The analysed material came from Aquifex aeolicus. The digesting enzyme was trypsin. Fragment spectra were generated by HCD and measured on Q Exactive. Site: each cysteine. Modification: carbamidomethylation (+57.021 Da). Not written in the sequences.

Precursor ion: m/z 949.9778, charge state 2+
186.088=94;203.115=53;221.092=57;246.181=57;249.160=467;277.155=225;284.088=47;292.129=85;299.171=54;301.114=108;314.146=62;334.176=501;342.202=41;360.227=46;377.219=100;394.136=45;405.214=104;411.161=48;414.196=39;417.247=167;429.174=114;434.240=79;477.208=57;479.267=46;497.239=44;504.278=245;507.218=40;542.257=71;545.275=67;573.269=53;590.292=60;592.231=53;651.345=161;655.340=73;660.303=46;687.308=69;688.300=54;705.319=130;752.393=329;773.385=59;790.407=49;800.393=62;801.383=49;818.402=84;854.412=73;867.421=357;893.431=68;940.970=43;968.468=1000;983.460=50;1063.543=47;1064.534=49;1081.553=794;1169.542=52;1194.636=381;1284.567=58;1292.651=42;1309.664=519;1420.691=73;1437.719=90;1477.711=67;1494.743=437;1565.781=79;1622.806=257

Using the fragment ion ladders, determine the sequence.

Precursor at m/z 949.9778 and 2+, hence neutral mass 1897.941 Da.

The y ions, taken from the C-terminus, build up from water plus a proton (19.018):
y2 246.181: +227.163 = tentatively K + V, order unknown
y3 360.227: +114.046 = N
y4 417.247: +57.020 = G
y5 504.278: +87.031 = S
y6 651.345: +147.067 = F
y7 752.393: +101.048 = T
y8 867.421: +115.028 = D
y9 968.468: +101.047 = T
y10 1081.553: +113.085 = L/I
y11 1194.636: +113.083 = L/I
y12 1309.664: +115.028 = D
y13 1437.719: +128.055 = Q
y14 1494.743: +57.024 = G
y15 1565.781: +71.038 = A
y16 1622.806: +57.025 = G
Remainder from the last y ion to MH+: 276.14 = tentatively L/I + Y, order unknown

With a proton (1.007) as the starting point, the b ladder from the N-terminus reads:
b2 277.155: +276.148 = tentatively L/I + Y, order unknown
b3 334.176: +57.021 = G
b4 405.214: +71.038 = A
b6 590.292: +185.078 = tentatively A + N, or G + Q, order unknown
b7 705.319: +115.027 = D
b8 818.402: +113.083 = L/I

So far the sequence reads [276.148]GAGQDLLTDTFSGN[227.163], with masses in place of the unread parts. L = Leu or Ile.

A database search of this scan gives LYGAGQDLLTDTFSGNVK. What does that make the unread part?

276.148 Da is LY, whose residues add up to 276.147.
227.163 Da is VK, whose residues add up to 227.163.
Calculated mass 1897.942 Da; observed 1897.941 Da.

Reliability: secure, 99%
Peak annotations: 246.181: y2; 360.227: y3; 417.247: y4; 504.278: y5; 651.345: y6; 752.393: y7; 867.421: y8; 968.468: y9; 1081.553: y10; 1194.636: y11; 1309.664: y12; 655.340: y12 2+; 1437.719: y13; 1494.743: y14; 1565.781: y15; 1622.806: y16; 893.431: y17 2+; 277.155: b2; 334.176: b3; 405.214: b4; 590.292: b6; 705.319: b7; 818.402: b8; 1063.543: y10-H2O; 1064.534: y10-NH3; 1420.691: y13-NH3; 1477.711: y14-NH3; 573.269: b6-NH3; 687.308: b7-H2O; 688.300: b7-NH3; 800.393: b8-H2O; 801.383: b8-NH3; 249.160: a2; 377.219: a4; 790.407: a8; 940.970: prec-H2O 2+; 186.088: internal-GQ; 221.092: internal-YG; 292.129: internal-YGA; 301.114: internal-GQD; 314.146: internal-GAGQ; 342.202: internal-DLL; 414.196: internal-GQDL
Further peaks fit a co-eluting peptide: GEATEQDWEGFDFVNR (2+), giving 854.412: y7; 983.460: y8; 1169.542: y9; 1284.567: y10